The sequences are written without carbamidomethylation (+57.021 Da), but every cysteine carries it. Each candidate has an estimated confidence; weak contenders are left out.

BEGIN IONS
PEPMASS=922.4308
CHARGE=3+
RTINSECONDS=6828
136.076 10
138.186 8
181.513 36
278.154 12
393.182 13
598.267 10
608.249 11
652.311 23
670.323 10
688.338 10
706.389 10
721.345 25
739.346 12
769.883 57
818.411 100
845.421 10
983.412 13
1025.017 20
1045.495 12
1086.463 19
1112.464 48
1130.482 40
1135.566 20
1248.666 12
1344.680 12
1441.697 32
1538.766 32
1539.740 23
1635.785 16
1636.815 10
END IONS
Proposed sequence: YCHPPTSWTPPPYFNESIVVDMK
ID confidence: about even, 60%
Labelled peaks: Imm-Y at 136.076 | y2+ at 278.154 | y3+ at 393.182 | PPTSWT internal at 670.323 | y12++ at 721.345 | y13++ at 769.883 | y14++ at 818.411 | b9-H2O+ at 1112.464 | b9+ at 1130.482 | y12+ at 1441.697 | y13+ at 1538.766 | y14+ at 1635.785

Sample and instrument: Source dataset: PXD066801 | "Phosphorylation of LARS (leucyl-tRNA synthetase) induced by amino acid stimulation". Species sampled: Homo sapiens. The study asks which post-translational modifications leucyl-tRNA synthetase (LARS) acquires when cells are stimulated with amino acids, linked to its lysosomal, mTORC1-activating role. FLAG-tagged LARS expressed in HEK293T cells was affinity-purified after 24 h amino acid starvation or after 1 h amino acid restimulation, and the LARS gel band was analysed for phosphorylation. Experimental condition: strain: HEK293T; material: cells; genotype: overexpression of FLAG-tagged LARS; extract: anti-FLAG affinity purification, in-gel digest of LARS band. Enzyme: trypsin. Instrument for these spectra: Orbitrap Eclipse.